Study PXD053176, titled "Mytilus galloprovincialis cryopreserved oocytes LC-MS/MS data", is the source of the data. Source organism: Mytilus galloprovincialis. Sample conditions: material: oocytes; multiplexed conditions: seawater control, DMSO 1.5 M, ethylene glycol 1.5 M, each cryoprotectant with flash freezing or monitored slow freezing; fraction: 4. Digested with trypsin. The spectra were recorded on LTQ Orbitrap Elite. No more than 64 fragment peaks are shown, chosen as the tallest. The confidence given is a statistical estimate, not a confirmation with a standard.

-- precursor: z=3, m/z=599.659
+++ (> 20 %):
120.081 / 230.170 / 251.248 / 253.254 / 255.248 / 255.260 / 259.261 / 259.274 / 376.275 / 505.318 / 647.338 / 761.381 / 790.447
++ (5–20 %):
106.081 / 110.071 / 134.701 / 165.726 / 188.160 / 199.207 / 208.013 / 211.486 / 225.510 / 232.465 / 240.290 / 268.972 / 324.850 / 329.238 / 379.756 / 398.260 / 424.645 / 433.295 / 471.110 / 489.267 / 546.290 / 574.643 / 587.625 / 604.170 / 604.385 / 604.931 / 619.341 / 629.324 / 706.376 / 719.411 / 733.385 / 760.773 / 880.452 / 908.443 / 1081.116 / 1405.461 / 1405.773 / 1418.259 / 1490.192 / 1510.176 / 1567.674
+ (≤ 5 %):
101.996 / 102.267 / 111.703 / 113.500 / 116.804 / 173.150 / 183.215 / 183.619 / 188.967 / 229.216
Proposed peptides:
- [+229.1629]-VC[+57.0215]GTNFVADVEK[+229.1629]	99%
Modifications: a TMT 6/10/11-plex tag on the N-terminus, carbamidomethylation on C2 and a TMT 6/10/11-plex tag on K12; Molecular formula: C73[13C]8H131N17[15N]2O24S; Matched intensity: 47%; Bond coverage: 11 of 11; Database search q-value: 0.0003; Residues whose order the peaks leave open: none
Explained peaks: 376.28 y1; 505.32 y2; 604.39 y3; 719.41 y4; 790.45 y5; 329.24 b1; 489.27 b2; 546.29 b3; 647.34 b4; 761.38 b5; 908.44 b6; 629.32 b4-H2O; 619.34 a4; 733.39 a5; 880.45 a6; 120.08 immonium F; 230.17 tag ion